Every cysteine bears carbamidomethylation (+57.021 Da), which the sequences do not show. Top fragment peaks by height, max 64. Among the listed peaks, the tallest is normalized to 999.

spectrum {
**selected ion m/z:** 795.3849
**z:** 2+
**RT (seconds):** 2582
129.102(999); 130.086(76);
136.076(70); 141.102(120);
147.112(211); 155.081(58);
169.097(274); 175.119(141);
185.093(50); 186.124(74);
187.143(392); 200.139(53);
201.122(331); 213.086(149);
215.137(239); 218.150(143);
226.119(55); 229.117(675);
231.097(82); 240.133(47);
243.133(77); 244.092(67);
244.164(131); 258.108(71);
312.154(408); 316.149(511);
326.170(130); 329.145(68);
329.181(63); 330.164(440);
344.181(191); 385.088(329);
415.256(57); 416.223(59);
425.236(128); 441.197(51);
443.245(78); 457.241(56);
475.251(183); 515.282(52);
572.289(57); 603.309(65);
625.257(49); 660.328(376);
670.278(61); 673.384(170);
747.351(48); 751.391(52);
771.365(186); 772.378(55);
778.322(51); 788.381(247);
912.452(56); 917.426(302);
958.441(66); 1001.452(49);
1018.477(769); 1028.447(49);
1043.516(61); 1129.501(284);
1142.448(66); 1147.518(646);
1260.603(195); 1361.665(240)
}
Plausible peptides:
* VETLETEQGQQEAK - firm, 99%
Theoretical neutral mass: 1588.7580 Da | Intensity explained: 75% | Backbone bonds with an ion: 11 of 13 | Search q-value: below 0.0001 | Order not fixed by the main ion series: V1-E2, Q11-E12
Ions assigned: 129.102 = y1-H2O+; 130.086 = y1-NH3+; 147.112 = y1+; 187.143 = internal TL-CO; 200.139 = y2-H2O+; 201.122 = a2+; 213.086 = internal ET-H2O; 215.137 = internal TL; 218.150 = y2+; 229.117 = b2+; 231.097 = internal ET; 243.133 = internal LE; 258.108 = internal EQ; 312.154 = b3-H2O+; 326.170 = internal ETL-H2O; 329.145 = internal QEA; 329.181 = y3-H2O+; 330.164 = b3+; 344.181 = internal ETL; 415.256 = a4+; 425.236 = b4-H2O+; 443.245 = b4+; 457.241 = y4-H2O+; 475.251 = y4+; 572.289 = b5+; 603.309 = y5+; 660.328 = y6+; 771.365 = y7-NH3+; 788.381 = y7+; 917.426 = y8+; 1001.452 = y9-NH3+; 1018.477 = y9+; 1129.501 = y10-H2O+; 1147.518 = y10+; 1260.603 = y11+; 1361.665 = y12+

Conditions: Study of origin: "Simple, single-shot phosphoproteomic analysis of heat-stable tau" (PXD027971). Species listed for the study: Macaca mulatta and Rattus norvegicus. The sample: material: dorsolateral prefrontal cortex; time: 19.5 years of age; age group: aged, low tau phosphorylation; extract: heat-stable fraction, total lysate (unenriched). Proteolysis: trypsin. The instrument in this experiment was Q Exactive.